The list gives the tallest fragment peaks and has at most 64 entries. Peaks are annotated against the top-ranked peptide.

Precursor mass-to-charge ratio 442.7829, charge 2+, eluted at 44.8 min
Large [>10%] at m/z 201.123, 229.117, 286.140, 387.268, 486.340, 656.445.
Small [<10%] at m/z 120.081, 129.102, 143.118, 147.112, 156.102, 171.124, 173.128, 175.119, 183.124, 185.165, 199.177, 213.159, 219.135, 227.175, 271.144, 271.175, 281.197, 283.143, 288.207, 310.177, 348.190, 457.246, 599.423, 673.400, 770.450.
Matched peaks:
175.119: y1 +R
288.207: y2 +L
387.268: y3 +V
486.340: y4 +V
599.423: y5 +L
656.445: y6 +G
229.117: b2 +EV
286.140: b3 +G
271.175: y2-NH3
201.123: a2
185.165: int(LV-CO)
213.159: int(LV)
Best hit: EVGLVVLR - near certain, 99%
Mods: none | Calculated monoisotopic mass: 883.5491 Da | Share of listed intensity explained: 81% | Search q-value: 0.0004

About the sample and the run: The protein sample was treated with trypsin for digestion.